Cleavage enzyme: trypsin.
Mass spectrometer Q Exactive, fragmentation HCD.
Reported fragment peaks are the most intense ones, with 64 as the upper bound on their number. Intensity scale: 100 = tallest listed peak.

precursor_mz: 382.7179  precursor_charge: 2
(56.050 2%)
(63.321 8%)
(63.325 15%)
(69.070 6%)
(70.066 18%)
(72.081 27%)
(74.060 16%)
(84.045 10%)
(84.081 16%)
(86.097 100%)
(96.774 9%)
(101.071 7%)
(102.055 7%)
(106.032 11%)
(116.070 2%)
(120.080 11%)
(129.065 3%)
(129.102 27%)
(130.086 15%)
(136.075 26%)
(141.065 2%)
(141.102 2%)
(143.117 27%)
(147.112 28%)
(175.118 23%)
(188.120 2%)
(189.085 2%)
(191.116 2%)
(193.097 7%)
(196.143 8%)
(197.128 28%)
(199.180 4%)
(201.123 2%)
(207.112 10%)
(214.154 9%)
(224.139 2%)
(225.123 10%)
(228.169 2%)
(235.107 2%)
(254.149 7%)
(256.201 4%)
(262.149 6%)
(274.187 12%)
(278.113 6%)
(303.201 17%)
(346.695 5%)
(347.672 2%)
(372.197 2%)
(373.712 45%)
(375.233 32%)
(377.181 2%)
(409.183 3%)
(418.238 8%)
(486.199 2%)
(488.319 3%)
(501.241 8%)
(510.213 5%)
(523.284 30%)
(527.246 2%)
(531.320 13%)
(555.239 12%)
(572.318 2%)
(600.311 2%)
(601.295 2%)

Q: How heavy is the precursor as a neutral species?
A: In daltons, 763.421, from (m/z − 1.00728) × 2.

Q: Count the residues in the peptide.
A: 7 amino acid residues.

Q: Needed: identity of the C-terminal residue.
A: Lysine (K).

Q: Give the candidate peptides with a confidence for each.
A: QLGYGVK
How sure: 0.90

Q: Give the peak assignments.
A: 72.081 is V immonium | 84.045 is Q-NH3 immonium | 84.081 is K-NH3 immonium | 86.097 is L/I immonium | 101.071 is a1 | 129.102 is y1-H2O | 130.086 is y1-NH3 | 136.075 is Y immonium | 147.112 is y1 | 214.154 is a2 | 224.139 is b2-H2O | 225.123 is b2-NH3 | 228.169 is y2-H2O | 262.149 is y5 2+ | 278.113 is int GYG | 303.201 is y3 | 373.712 is prec-H2O 2+ | 377.181 is int GYGV | 501.241 is b5-H2O | 523.284 is y5 | 600.311 is b6-H2O | 601.295 is b6-NH3

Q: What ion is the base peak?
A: The peak at m/z 86.097 comes from L/I immonium, that is, the immonium ion of leucine or isoleucine.